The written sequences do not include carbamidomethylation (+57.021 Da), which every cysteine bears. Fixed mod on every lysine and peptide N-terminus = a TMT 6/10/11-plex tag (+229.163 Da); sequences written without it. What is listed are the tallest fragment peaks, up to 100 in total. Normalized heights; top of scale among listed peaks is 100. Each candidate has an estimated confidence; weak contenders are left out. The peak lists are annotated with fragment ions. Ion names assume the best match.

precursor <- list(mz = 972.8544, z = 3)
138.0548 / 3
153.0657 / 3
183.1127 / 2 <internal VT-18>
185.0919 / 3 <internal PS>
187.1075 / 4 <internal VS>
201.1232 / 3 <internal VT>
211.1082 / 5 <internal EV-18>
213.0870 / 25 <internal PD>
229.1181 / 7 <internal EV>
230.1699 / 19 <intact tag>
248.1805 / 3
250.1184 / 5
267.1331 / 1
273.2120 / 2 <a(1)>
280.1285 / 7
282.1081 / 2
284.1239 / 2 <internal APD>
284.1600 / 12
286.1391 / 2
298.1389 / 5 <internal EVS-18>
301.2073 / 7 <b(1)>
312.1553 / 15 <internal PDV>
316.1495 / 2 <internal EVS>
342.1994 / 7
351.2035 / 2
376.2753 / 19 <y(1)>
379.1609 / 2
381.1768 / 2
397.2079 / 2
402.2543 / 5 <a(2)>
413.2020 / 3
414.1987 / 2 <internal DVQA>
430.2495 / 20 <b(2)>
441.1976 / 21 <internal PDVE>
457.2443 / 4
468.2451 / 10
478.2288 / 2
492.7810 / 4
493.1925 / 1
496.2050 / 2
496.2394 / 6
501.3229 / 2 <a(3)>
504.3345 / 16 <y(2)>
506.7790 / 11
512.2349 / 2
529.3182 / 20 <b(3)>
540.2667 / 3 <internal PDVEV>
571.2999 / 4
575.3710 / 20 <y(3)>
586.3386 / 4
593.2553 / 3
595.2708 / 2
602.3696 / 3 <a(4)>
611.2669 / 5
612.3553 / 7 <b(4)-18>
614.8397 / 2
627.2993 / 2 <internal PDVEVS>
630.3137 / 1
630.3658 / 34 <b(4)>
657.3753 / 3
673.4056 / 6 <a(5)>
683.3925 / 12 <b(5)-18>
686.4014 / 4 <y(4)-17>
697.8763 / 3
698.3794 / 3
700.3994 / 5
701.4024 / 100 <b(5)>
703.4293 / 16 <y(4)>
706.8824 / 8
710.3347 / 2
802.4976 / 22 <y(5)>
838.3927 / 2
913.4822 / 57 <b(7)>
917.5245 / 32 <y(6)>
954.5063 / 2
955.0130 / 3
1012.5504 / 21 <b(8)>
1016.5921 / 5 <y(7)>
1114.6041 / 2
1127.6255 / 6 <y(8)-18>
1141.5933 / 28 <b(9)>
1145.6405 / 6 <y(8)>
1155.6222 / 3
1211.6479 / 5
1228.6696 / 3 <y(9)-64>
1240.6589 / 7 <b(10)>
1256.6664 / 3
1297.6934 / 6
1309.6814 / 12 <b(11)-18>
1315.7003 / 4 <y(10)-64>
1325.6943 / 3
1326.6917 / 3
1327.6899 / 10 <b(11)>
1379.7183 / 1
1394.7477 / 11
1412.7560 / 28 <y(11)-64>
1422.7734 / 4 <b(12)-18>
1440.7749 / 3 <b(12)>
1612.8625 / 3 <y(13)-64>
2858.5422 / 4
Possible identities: {"AEVTAPDVEVSLPSM(ox)EVDVQAQK": "90%"}
Formula: C120[13C]8H212N28[15N]2O44S | Monoisotopic mass: 2915.5203 Da | Error: +7.2 ppm | From protein: Protein AHNAK2 (AHNAK2, Q8IVF2) | Location: 1940-1962 | Order not shown by the fragments: P6-D7, P13-M15

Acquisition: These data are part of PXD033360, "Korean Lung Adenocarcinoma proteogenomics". The material is from Homo sapiens. Sample details: material: lung tissue; clinical group: never-smoker lung adenocarcinoma without EGFR or ALK alteration; extract: tryptic peptides, high-pH reversed-phase fraction, global proteome; fraction: 22. Proteins were digested with trypsin. MS2 spectra: HCD, acquired on Q Exactive.